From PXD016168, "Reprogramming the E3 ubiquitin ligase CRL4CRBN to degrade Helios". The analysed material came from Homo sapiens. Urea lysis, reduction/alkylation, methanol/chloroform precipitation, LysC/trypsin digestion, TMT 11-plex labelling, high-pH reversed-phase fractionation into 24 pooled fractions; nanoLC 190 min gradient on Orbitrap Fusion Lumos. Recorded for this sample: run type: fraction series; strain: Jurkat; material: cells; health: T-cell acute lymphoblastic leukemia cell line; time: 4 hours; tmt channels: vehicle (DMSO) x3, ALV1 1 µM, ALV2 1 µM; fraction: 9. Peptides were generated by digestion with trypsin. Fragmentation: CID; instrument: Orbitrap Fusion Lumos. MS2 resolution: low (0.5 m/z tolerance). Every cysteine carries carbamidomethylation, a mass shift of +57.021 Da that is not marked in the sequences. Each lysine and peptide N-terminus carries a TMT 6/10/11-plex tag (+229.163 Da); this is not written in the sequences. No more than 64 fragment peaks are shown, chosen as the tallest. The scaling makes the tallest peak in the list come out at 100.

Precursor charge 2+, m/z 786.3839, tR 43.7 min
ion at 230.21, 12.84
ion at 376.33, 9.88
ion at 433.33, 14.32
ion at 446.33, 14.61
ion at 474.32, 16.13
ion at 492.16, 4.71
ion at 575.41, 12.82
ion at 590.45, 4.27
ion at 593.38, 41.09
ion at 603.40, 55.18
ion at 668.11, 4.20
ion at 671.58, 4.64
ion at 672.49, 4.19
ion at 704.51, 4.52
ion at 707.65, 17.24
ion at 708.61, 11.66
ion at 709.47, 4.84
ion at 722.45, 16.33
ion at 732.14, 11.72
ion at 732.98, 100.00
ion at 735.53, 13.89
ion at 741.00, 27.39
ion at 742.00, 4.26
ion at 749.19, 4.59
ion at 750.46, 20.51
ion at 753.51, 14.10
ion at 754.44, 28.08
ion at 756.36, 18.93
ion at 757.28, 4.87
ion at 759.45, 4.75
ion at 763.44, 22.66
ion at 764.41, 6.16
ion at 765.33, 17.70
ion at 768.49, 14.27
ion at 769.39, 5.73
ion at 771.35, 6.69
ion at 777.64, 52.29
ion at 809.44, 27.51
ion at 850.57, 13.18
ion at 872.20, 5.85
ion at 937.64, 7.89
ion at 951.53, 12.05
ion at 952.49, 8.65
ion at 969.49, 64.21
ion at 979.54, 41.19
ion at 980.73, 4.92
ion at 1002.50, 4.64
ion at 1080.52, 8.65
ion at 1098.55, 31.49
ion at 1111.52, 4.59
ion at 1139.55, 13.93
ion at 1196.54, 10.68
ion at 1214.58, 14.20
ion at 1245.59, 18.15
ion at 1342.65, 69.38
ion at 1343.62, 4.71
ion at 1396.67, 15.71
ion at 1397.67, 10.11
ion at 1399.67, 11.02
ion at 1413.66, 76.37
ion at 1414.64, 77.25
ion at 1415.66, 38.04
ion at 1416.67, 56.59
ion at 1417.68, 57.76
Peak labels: 376.33 -> y1, 433.33 -> y2, 593.38 -> y3, 722.45 -> y4, 809.44 -> y5, 969.49 -> y6, 1098.55 -> y7, 1245.59 -> y8, 474.32 -> b2, 603.40 -> b3, 763.44 -> b4, 850.57 -> b5, 979.54 -> b6, 1139.55 -> b7, 1196.54 -> b8, 704.51 -> y4-H2O, 1080.52 -> y7-H2O, 446.33 -> a2, 1111.52 -> a7, 575.41 -> a3 or y3-H2O, 951.53 -> a6 or y6-H2O, 777.64 -> precursor-H2O 2+, 764.41 -> b4 13C, 980.73 -> b6 13C
Rank 1: PFECSECGK - 0.95
Modifications: only the fixed ones
Molecular formula: C61[13C]8H108N14[15N]2O21S2
Explained intensity: 39%
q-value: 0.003
Observed mass: 1570.753 Da
Order not shown by the fragments: none